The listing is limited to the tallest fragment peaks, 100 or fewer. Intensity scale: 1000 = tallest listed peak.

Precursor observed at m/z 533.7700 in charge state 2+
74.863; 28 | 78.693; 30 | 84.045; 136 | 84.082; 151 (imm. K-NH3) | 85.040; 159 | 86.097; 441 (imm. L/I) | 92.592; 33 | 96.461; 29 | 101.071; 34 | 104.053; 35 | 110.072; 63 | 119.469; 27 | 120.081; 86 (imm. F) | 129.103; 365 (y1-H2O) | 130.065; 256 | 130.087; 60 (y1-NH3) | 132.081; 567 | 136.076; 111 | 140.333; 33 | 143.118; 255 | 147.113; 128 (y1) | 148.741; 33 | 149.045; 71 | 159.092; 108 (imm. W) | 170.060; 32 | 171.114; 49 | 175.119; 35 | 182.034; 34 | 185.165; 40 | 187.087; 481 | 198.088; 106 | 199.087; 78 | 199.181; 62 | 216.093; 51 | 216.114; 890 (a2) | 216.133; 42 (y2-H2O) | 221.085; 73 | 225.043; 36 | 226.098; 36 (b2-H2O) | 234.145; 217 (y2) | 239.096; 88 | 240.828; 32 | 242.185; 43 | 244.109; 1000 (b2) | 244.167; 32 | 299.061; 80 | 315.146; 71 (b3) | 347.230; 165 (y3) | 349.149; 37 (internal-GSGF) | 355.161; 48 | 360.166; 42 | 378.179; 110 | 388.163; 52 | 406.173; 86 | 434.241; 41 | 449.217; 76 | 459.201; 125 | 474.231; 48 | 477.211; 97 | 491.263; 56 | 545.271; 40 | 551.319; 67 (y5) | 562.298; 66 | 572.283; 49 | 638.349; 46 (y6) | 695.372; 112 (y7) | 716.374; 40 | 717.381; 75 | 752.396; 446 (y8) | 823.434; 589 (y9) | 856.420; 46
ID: GWAGGSGFISK
Chance of being right: 99%
Elemental formula: C49H71N13O14
Monoisotopic mass: 1065.5243 Da
Matched intensity: 54%
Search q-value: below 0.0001
From protein: NADH-cytochrome b5 reductase (FUG_LOCUS257972, A0A2H3FT63)
Protein positions: 262-272
Taxon: Gibberella zeae
Measured neutral mass: 1065.525 Da
Residues whose order the peaks leave open: G1-W2, G7-F8

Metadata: The material is from Fusarium graminearum. Stress granule-enriched fraction separated by SDS-PAGE; bands excised and trypsin digested; EASY-nLC-1000 with PepMap C18, 90 min gradient; Q Exactive, positive mode, data-dependent top-10 HCD. Sample details: extract: stress granule-enriched fraction. Digest: trypsin. Spectra were acquired on Q Exactive.